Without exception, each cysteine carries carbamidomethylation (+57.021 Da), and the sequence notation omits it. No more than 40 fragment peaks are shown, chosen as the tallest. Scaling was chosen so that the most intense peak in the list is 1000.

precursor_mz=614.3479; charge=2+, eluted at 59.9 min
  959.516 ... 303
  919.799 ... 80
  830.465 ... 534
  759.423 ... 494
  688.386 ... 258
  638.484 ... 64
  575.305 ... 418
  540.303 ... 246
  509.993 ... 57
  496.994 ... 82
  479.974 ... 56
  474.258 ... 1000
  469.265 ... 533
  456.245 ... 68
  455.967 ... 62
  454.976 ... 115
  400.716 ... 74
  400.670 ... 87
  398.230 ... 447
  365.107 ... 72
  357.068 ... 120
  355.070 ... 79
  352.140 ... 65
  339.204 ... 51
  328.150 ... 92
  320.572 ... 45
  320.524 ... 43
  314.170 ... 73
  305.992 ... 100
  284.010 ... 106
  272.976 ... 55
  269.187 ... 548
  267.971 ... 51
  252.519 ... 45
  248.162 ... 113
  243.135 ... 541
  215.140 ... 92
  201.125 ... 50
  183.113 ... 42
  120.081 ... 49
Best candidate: [Acetyl]-LLEAAITPETK, 99%
PTMs: acetylation on the N-terminus
Intensity explained: 78%
Bond coverage: 7 of 10
Protein match: Cystathionine gamma-lyase (CTH, P32929)
Residues: 142-152
Neutral mass: 1226.681 Da
Order taken from the database: L1-L2, P8-E9, T10-K11
Ion assignments: y4 (474.258), b2 (269.187), internal-LE (243.135), y8 (830.465), b4 (469.265), y7 (759.423), b3 (398.230), y5 (575.305), y9 (959.516), y6 (688.386), b5 (540.303), y2 (248.162), internal-IT (215.140), internal-TPE (328.150), internal-LEA (314.170), y4-H2O (456.245)

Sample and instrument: The sample was taken from Homo sapiens. The protease used was trypsin. Fragmentation | HCD.